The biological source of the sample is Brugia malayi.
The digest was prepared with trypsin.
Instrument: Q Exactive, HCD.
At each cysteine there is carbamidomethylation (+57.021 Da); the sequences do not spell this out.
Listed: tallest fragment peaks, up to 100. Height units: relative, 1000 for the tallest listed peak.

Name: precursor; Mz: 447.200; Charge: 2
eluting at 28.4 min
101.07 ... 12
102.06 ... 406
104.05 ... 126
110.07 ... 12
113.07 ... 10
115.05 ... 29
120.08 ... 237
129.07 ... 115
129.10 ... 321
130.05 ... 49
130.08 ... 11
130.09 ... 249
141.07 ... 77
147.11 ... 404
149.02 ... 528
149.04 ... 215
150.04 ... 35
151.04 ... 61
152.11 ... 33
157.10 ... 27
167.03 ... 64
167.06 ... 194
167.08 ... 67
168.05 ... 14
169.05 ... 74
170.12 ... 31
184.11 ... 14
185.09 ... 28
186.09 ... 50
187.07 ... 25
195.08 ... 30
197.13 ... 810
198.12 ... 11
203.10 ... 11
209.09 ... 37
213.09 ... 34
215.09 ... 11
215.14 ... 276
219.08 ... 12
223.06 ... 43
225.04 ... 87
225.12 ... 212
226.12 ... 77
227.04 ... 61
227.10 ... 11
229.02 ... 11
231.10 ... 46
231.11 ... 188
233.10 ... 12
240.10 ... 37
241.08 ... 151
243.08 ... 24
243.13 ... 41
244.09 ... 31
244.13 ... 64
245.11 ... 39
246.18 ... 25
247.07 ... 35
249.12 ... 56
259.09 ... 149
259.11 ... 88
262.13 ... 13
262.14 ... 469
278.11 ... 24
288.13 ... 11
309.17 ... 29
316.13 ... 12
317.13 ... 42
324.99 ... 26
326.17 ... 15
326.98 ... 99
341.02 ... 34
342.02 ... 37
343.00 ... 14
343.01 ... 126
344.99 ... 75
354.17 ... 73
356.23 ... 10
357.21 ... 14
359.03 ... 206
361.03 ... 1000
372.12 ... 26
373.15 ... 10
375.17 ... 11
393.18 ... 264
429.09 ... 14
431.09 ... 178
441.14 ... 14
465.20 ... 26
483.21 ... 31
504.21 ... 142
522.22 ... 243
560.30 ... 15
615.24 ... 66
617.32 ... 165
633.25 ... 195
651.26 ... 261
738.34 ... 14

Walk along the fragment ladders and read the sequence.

The neutral mass is 892.385 Da for the 2+ precursor at m/z 447.200.

y series, C-terminal residue first, counted from water plus a proton (19.018):
y1 147.11: +128.09 = K
y2 262.14: +115.03 = D
y3 393.18: +131.04 = M
y4 522.22: +129.04 = E
y5 651.26: +129.04 = E
Delta (MH+ - last y): 242.13 = possibly E + L/I, or K + N

Partial sequence: [242.13 Da]EEMDK.

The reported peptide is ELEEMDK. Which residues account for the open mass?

Gap 242.13 -> EL (242.127)
Total: 892.385 Da calculated, 892.385 Da from the precursor.

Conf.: 0.99
Fragment ions:
  102.06 a1
  104.05 imm(M)
  129.10 y1-18
  130.09 y1-17
  147.11 y1
  215.14 a2
  225.12 b2-18
  243.13 b2
  244.13 y2-18
  245.11 y2-17
  262.14 y2
  317.13 y5-18(2+)
  354.17 b3-18
  375.17 y3-18
  393.18 y3
  483.21 b4-18
  504.21 y4-18
  522.22 y4
  633.25 y5-18
  651.26 y5